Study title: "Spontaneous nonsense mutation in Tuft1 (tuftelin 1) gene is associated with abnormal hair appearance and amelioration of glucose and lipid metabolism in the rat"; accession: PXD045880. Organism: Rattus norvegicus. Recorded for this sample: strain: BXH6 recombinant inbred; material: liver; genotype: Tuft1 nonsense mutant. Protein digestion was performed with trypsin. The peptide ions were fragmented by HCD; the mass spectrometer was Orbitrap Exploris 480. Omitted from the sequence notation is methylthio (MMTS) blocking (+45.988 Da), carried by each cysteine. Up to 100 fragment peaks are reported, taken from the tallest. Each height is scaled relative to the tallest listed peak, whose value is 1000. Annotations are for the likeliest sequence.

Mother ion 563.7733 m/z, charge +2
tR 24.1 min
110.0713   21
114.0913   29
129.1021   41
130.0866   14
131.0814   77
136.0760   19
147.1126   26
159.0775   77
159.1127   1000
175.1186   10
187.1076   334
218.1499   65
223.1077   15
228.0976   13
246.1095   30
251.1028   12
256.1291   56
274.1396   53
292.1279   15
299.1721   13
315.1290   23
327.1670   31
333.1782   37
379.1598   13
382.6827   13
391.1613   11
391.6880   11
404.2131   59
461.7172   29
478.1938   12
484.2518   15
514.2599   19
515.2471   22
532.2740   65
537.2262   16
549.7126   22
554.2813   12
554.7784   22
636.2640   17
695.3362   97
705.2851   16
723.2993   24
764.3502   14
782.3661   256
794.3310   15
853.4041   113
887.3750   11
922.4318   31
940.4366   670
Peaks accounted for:
y1	147.1126
y2	218.1499
y3	333.1782
y4	404.2131
y5	532.2740
y6	695.3362
y7	782.3661
y7++	391.6880
y8	853.4041
y9	940.4366
b2	187.1076
b3	274.1396
y1-H2O	129.1021
y1-NH3	130.0866
y5-H2O	514.2599
y5-NH3	515.2471
y7-H2O	764.3502
y7-H2O++	382.6827
y9-H2O	922.4318
y9-H2O++	461.7172
b3-H2O	256.1291
b4-H2O	327.1670
a2	159.1127
internal SA-CO	131.0814
internal SA	159.0775
internal SY-CO	223.1077
internal SAS-H2O	228.0976
internal SAS	246.1095
internal SY	251.1028
internal YQ	292.1279
internal QAD	315.1290
internal SYQ	379.1598
internal YQAD	478.1938
imm. Y	136.0760
Interpretation: SVSASYQADAK
Reliability: very high, 99%
Other candidates: none
PTMs: none | Chemical formula: C47H75N13O19 | Calculated mass: 1125.5302 Da | Precursor error: +1.6 ppm | Matched intensity: 93% | Bonds covered: 9 of 10 | Measured neutral mass: 1125.532 Da